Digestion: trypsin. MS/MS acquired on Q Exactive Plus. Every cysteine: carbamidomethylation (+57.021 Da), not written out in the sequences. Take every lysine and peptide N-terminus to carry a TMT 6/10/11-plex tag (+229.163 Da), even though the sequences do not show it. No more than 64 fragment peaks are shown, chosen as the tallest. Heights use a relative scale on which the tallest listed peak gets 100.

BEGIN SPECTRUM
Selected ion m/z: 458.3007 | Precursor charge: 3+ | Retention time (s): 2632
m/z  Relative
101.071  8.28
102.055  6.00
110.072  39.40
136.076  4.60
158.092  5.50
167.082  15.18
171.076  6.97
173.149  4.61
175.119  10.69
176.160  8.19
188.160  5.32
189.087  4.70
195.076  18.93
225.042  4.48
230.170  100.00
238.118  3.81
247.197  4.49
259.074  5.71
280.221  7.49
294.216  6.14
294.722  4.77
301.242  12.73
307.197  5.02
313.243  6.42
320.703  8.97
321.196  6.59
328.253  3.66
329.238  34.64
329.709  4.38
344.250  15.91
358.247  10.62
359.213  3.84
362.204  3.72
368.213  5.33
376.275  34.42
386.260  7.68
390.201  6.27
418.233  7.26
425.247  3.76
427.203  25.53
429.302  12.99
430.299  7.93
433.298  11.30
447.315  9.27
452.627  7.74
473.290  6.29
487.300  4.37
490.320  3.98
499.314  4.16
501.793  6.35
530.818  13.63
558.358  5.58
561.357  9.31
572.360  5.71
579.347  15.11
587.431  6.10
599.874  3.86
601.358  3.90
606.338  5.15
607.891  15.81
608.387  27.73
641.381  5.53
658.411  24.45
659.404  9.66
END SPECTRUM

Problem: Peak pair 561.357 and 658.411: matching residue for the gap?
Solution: The observed gap, 97.054, agrees with the residue mass of proline (P), 97.053.

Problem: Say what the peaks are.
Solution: 376.275 -> y1 +K, 433.298 -> y2 +G, 561.357 -> y4 +GA, 658.411 -> y5 +P, 329.709 -> y5++, 587.431 -> b1 +K, 294.216 -> b1++, 358.247 -> b2++ +Q, 499.314 -> b6++, 641.381 -> y5-NH3, 321.196 -> y5-NH3++, 452.627 -> precursor-NH3+++, 101.071 -> Q immonium, 230.170 -> tag ion

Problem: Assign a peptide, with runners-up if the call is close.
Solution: KQPGAGK (confidence 0.95)

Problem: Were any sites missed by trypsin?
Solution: 1, on the C-terminal side of K1.